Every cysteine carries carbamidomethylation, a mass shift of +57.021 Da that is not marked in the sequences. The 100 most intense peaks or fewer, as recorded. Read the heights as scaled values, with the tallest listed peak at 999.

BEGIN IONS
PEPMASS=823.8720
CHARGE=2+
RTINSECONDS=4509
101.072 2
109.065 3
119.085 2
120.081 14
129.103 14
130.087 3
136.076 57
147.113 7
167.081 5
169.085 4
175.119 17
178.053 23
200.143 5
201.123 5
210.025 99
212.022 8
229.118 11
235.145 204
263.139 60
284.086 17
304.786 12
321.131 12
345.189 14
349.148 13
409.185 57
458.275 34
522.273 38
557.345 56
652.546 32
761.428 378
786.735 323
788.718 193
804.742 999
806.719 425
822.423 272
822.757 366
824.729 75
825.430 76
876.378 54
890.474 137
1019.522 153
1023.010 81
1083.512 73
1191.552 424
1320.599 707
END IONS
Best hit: YVEGDEEGFVISM(ox)R
P(correct): 0.90
Monoisotopic mass: 1645.7294 Da; Matched intensity: 32%; Bonds covered: 5 of 13; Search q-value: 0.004; Protein: J domain-containing protein (CHLRE_06g260350v5, A0A2K3DMQ4)
Fragment matches: 1320.599 (y12-CH4SO) | 761.428 (y7-CH4SO) | 235.145 (a2) | 890.474 (y8-CH4SO) | 1083.512 (y9) | 263.139 (b2) | 409.185 (y3) | 136.076 (immonium Y) | 522.273 (y4) | 458.275 (y4-CH4SO) | 175.119 (y1) | 120.081 (immonium F) | 345.189 (y3-CH4SO)

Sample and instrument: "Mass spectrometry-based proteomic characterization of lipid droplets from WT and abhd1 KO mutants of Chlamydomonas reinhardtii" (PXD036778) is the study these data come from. The sample under study is from Chlamydomonas reinhardtii. The sample: material: isolated lipid droplets; treatment: nitrogen starvation; genotype: abhd1-1 knockout. The protease used was trypsin. Measurements were performed with Q Exactive HF as the instrument.